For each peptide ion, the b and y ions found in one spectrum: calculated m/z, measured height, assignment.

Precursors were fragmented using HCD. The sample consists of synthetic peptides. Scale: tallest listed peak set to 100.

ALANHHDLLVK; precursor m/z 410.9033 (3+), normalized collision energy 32
985.521;2.00 [b9] 975.537;2.00 [y8] 872.437;5.00 [b8] 861.494;10.00 [y7] 759.353;5.00 [b7] 724.435;50.00 [y6] 644.326;2.00 [b6] 587.376;18.99 [y5]
580.333;18.01 [y10++] 523.791;58.01 [y9++] 507.267;4.00 [b5] 493.264;1.00 [b9++] 488.272;18.99 [y8++] 472.349;18.99 [y4] 436.722;10.00 [b8++] 431.251;52.00 [y7++]
380.180;9.00 [b7++] 362.721;11.00 [y6++] 359.265;12.00 [y3] 256.166;3.00 [b3] 246.181;54.00 [y2] 185.128;39.99 [b2] 147.113;100.00 [y1]

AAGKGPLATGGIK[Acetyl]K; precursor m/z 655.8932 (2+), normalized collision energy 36
1168.705;7.00 [y12] 1111.683;2.00 [y11] 994.568;10.00 [b12] 983.588;100.00 [y10] 926.567;50.98 [y9] 881.484;11.00 [b11] 829.514;11.00 [y8] 767.441;2.00 [b9]
716.430;37.99 [y7] 666.393;8.00 [b8] 645.393;40.99 [y6] 620.375;6.00 [y13++] 595.356;6.00 [b7] 584.856;15.00 [y12++] 556.345;14.00 [y11++] 544.345;29.00 [y5]
487.324;12.00 [y4] 463.787;4.00 [y9++] 430.302;7.00 [y3] 385.219;30.00 [b5] 328.198;10.00 [b4] 317.218;66.99 [y2] 200.103;5.00 [b3] 147.113;17.00 [y1]
143.081;13.00 [b2]

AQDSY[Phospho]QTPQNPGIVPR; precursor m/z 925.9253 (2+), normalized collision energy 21
1651.748;1.00 [y14] 1579.679;20.00 [b14] 1480.610;17.00 [b13] 1449.689;3.00 [y12] 1213.452;33.01 [b10] 1206.659;11.00 [y11] 1099.409;8.00 [b9] 1078.600;21.00 [y10]
977.553;100.00 [y9] 890.407;1.00 [y15++] 880.500;1.00 [y8] 874.298;50.98 [b7] 826.377;8.00 [y14++] 773.250;14.00 [b6] 768.864;5.00 [y13++] 752.441;13.00 [y7]
645.192;7.00 [b5] 638.398;68.02 [y6] 541.346;3.00 [y5] 402.162;3.00 [b4] 371.240;50.00 [y3] 315.130;4.00 [b3] 272.172;60.01 [y2] 200.103;3.00 [b2]
175.119;2.00 [y1]

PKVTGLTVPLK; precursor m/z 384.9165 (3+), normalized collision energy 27
796.493;3.00 [b8] 697.424;17.00 [b7] 670.450;2.00 [y6] 596.377;11.00 [b6] 557.366;26.00 [y5] 528.345;1.00 [y10++] 483.293;7.00 [b5] 456.318;18.01 [y4]
426.271;4.00 [b4] 398.750;1.00 [b8++] 357.250;100.00 [y3] 349.216;3.00 [b7++] 325.223;4.00 [b3] 298.692;3.00 [b6++] 260.197;10.00 [y2] 228.663;2.00 [y4++]
226.155;7.00 [b2] 179.128;8.00 [y3++] 147.113;17.00 [y1]

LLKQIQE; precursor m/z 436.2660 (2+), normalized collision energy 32
758.441;34.01 [y6] 645.357;100.00 [y5] 596.413;26.00 [b5] 517.262;10.00 [y4] 483.329;83.01 [b4] 389.203;14.00 [y3] 355.270;9.00 [b3] 276.119;20.00 [y2]
227.175;30.00 [b2] 148.060;56.01 [y1]

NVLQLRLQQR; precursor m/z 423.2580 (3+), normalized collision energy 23
577.362;5.00 [y9++] 527.828;100.00 [y8++] 471.286;15.00 [y7++] 407.256;4.00 [y6++] 214.119;8.00 [b2]

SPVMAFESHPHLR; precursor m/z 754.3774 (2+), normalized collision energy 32
1333.636;3.00 [b12] 1323.663;24.00 [y11] 1224.594;74.02 [y10] 1093.554;87.99 [y9] 1022.517;79.00 [y8] 986.440;10.00 [b9] 875.448;46.00 [y7] 849.381;2.00 [b8]
762.349;6.00 [b7] 746.406;48.00 [y6] 710.861;20.00 [y12++] 662.335;8.00 [y11++] 659.374;27.00 [y5] 633.307;9.00 [b6] 612.801;22.00 [y10++] 547.281;10.00 [y9++]
522.315;100.00 [y4] 511.762;7.00 [y8++] 486.238;23.00 [b5] 438.228;4.00 [y7++] 425.262;8.00 [y3] 415.201;21.00 [b4] 288.203;10.00 [y2] 284.160;54.00 [b3]
185.092;36.01 [b2] 175.119;16.00 [y1]

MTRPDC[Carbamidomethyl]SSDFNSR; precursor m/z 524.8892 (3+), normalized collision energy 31
1184.464;3.00 [y10] 1087.411;1.00 [y9] 1050.398;10.00 [b9] 972.384;4.00 [y8] 935.371;4.00 [b8] 848.339;10.00 [b7] 812.353;25.00 [y7] 761.307;21.00 [b6]
725.321;64.01 [y6] 721.310;100.00 [y12++] 670.786;31.01 [y11++] 638.289;77.00 [y5] 601.276;34.01 [b5] 592.735;4.00 [y10++] 523.262;79.98 [y4] 468.189;5.00 [b8++]
424.673;11.00 [b7++] 389.197;11.00 [b3] 381.157;14.00 [b6++] 376.194;37.99 [y3] 363.164;1.00 [y6++] 319.648;2.00 [y5++] 301.142;2.00 [b5++] 262.151;8.00 [y2]
233.095;9.00 [b2] 175.119;12.00 [y1]

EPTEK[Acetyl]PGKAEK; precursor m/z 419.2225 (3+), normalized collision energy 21
799.467;2.00 [y7] 629.362;14.00 [y6] 563.809;2.00 [y10++] 532.309;2.00 [y5] 515.282;100.00 [y9++] 464.759;32.01 [y8++] 400.237;66.99 [y7++] 347.193;2.00 [y3]
315.184;37.99 [y6++] 266.658;2.00 [y5++] 227.103;2.00 [b2] 147.113;2.00 [y1]

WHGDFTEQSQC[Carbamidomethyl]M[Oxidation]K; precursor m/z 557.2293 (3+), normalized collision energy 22
1001.411;10.00 [b8] 926.371;12.00 [y7] 873.353;43.99 [b7] 797.328;50.00 [y6] 744.310;39.99 [b6] 669.269;100.00 [y5] 643.262;21.00 [b5] 608.755;6.00 [b10++]
582.237;27.00 [y4] 544.725;18.01 [b9++] 501.209;22.00 [b8++] 463.689;5.00 [y7++] 454.179;28.00 [y3] 437.180;26.00 [b7++] 399.168;26.00 [y6++] 372.659;15.00 [b6++]
335.138;22.00 [y5++] 324.146;5.00 [b2] 294.148;4.00 [y2] 147.113;5.00 [y1]

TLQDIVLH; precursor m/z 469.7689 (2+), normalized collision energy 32
837.483;4.00 [y7] 724.399;39.99 [y6] 596.340;31.01 [y5] 481.313;17.00 [y4] 458.225;2.00 [b4] 419.245;2.00 [y7++] 368.229;32.01 [y3] 362.703;3.00 [y6++]
343.198;2.00 [b3] 269.161;71.00 [y2] 241.160;2.00 [y4++] 215.139;31.01 [b2] 156.077;100.00 [y1]

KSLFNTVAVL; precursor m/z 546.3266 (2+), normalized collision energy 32
960.551;22.00 [b9] 861.483;100.00 [b8] 790.446;41.99 [b7] 691.377;38.99 [b6] 590.330;6.00 [b5] 476.287;3.00 [b4] 395.727;10.00 [b7++] 346.192;11.00 [b6++]
231.170;29.00 [y2] 132.102;38.99 [y1]

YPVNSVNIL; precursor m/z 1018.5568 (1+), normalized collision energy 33
887.462;24.00 [b8] 855.493;6.00 [y8] 774.378;81.98 [b7] 660.335;39.99 [b6] 561.267;70.02 [b5] 474.235;81.98 [b4] 360.192;60.01 [b3] 359.229;5.00 [y3]
261.123;100.00 [b2] 245.186;9.00 [y2]

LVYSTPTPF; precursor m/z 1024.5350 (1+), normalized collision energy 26
812.383;9.00 [y7] 762.403;14.00 [b7] 661.356;2.00 [b6] 649.319;6.00 [y6] 564.303;13.00 [b5] 562.287;14.00 [y5] 463.255;4.00 [b4] 461.239;97.02 [y4]
376.223;13.00 [b3] 364.187;6.00 [y3] 263.139;100.00 [y2] 213.160;8.00 [b2]